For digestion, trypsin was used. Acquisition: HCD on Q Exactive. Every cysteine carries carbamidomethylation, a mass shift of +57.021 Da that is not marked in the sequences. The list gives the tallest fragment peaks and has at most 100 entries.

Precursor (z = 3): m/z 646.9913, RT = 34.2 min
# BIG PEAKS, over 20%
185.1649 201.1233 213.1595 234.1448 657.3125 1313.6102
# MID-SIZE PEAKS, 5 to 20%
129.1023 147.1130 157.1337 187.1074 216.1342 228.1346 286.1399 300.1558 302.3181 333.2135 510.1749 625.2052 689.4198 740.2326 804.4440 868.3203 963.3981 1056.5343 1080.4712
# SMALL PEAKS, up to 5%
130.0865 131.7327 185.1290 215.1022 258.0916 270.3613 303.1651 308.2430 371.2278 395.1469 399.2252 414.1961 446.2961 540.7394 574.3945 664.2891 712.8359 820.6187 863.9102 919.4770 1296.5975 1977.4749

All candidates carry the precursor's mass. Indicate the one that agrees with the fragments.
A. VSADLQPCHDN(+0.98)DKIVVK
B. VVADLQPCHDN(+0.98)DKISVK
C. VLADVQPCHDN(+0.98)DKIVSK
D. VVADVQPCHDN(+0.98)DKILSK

The answer is C.

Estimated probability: 0.99
Fragment matches: 129.10 is y1-18, 130.09 is y1-17, 147.11 is y1, 157.13 is int. LA-28, 185.13 is int. LA, 185.16 is a2, 187.11 is int. VS, 213.16 is b2, 215.10 is int. DV, 216.13 is y2-18, 228.13 is int. VQ, 234.14 is y2, 258.09 is int. PC, 286.14 is int. ADV, 300.16 is int. LAD, 333.21 is y3, 371.23 is a4, 395.15 is int. PCH, 399.23 is b4, 414.20 is int. ADVQ, 446.30 is y4, 510.17 is int. PCHD, 574.39 is y5, 625.21 is int. PCHDN(+0.98), 657.31 is y11^2, 689.42 is y6, 712.84 is y12-17^2, 740.23 is int. PCHDN(+0.98)D, 804.44 is y7, 863.91 is y15^2, 919.48 is y8, 1056.53 is y9, 1296.60 is y11-17, 1313.61 is y11